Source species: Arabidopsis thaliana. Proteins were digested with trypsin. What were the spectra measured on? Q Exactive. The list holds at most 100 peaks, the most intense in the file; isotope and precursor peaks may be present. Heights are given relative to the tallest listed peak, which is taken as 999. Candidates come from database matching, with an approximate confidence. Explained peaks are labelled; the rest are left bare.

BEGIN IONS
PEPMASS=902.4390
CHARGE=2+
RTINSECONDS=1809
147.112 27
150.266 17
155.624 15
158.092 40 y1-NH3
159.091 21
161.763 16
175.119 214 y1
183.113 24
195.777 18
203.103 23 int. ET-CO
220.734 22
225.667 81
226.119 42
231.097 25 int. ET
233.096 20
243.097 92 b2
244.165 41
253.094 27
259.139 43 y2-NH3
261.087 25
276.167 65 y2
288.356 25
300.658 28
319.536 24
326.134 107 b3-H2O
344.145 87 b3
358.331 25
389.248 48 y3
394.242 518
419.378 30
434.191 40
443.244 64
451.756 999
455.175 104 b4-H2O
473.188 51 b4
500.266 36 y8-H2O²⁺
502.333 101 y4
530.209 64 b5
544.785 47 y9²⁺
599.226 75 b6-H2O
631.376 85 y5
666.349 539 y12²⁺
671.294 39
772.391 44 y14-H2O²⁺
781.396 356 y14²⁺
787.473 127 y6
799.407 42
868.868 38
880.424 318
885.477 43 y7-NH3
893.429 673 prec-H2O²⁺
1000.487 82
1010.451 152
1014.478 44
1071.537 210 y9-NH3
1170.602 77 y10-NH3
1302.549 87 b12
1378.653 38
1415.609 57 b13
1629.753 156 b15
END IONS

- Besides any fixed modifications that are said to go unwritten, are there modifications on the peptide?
  Yes. What should be reported: acetylation on the N-terminus.

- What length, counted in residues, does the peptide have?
  It contains 16 residues.

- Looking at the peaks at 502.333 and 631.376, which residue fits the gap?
  The two peaks differ by 129.043; this matches glutamate (E), residue mass 129.043.

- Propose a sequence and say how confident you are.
  [Acetyl]-AETEGSVADDRELITR
Confidence: 99%

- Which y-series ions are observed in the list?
  y1, y2, y3, y4, y5, y6, y9, y12 and y14.

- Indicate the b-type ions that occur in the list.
  b2, b3, b4, b5, b12, b13 and b15.

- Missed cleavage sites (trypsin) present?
  1; cleavage was missed after R11.